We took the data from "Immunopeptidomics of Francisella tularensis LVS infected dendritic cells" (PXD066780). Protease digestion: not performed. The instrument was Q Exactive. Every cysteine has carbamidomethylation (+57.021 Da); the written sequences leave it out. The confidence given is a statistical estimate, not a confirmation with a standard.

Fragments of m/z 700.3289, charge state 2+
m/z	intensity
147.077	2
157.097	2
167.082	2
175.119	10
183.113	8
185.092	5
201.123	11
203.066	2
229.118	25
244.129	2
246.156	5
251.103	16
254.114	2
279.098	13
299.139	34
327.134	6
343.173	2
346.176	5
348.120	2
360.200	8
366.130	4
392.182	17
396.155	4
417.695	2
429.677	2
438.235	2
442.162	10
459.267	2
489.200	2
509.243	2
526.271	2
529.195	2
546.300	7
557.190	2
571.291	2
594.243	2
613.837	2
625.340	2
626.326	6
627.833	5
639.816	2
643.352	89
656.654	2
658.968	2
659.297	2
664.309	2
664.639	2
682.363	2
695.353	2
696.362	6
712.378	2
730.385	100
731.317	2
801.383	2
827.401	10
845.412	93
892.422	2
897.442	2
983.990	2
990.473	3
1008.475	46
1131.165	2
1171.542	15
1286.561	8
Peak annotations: [(175.12, "y1 +R"), (246.16, "y2 +A"), (360.20, "y3 +N"), (459.27, "y4 +V"), (546.30, "y5 +S"), (643.35, "y6 +P"), (730.39, "y7 +S"), (845.41, "y8 +D"), (1008.48, "y9 +Y"), (1171.54, "y10 +Y"), (1286.56, "y11 +D"), (229.12, "b2 +LD"), (392.18, "b3 +Y"), (343.17, "y3-NH3"), (625.34, "y6-H2O"), (626.33, "y6-NH3"), (712.38, "y7-H2O"), (827.40, "y8-H2O"), (990.47, "y9-H2O"), (201.12, "a2"), (157.10, "internal-SP-CO"), (167.08, "internal-SP-H2O"), (185.09, "internal-SP"), (203.07, "internal-DS"), (251.10, "internal-DY-CO"), (279.10, "internal-DY"), (299.14, "internal-YY-CO"), (327.13, "internal-YY"), (348.12, "internal-YDS-H2O"), (366.13, "internal-YDS"), (442.16, "internal-DYY"), (529.20, "internal-YYDS"), (557.19, "internal-DYYD")]
ID: LDYYDSPSVNAR
Assignment confidence: 99%
Chemical formula: C61H90N16O22
Theoretical neutral mass: 1398.6416 Da
Cleavages seen: 11 of 11
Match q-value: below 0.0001
Neutral mass: 1398.643 Da
Order not shown by the fragments: none